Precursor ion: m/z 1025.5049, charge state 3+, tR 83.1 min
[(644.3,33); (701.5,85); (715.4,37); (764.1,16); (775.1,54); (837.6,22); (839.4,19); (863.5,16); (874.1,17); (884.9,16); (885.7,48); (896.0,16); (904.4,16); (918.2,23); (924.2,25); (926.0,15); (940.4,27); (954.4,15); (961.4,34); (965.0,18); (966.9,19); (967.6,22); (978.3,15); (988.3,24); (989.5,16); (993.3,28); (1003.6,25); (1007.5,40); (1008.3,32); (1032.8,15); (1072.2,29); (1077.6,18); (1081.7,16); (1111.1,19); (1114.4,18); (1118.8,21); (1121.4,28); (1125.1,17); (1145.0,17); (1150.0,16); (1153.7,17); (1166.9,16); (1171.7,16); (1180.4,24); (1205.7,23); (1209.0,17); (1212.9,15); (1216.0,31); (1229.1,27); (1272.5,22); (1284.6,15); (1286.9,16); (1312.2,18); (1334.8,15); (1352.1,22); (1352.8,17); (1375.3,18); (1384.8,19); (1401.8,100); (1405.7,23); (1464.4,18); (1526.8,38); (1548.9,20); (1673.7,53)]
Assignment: VHGLSDVMQGEMLEFPGNTFGLALNLER (0.90)
Mods: none
Formula: C135H212N36O42S2
Theoretical neutral mass: 3073.5001 Da
Precursor mass error: -2.4 ppm
Explained intensity: 53%
Bonds covered: 12 of 27
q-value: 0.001
Precursor neutral mass: 3073.493 Da
Fragment assignments:
y5+	644.3
y13++	701.5
y6+	715.4
b14++	764.1
y14++	775.1
b15++	837.6
b8+ or y15++	839.4
y8+	885.7
y16++	896.0
y17++	961.4
b9+	967.6
b10-NH3+	1007.5
b10-NH3+ M+1	1008.3
y9+	1032.8
y20++	1118.8
b11+	1153.7
b22-H2O++	1171.7
b23++	1216.0
b24++	1272.5
b12+	1284.6
y24++	1334.8
y13-NH3+	1384.8
y13+	1401.8
b14+	1526.8
y14+	1548.9
b15+	1673.7

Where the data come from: The sample: organism: groundwater microbial community; material: filtered groundwater biomass; setting: high-CO2 cold-water geyser groundwater; extract: SDS protein extract, in-gel tryptic digest. Protease: trypsin. The measurements used LTQ Orbitrap Elite as the mass spectrometer and CID for fragmentation. Expect fragment mass errors of up to 0.5 m/z.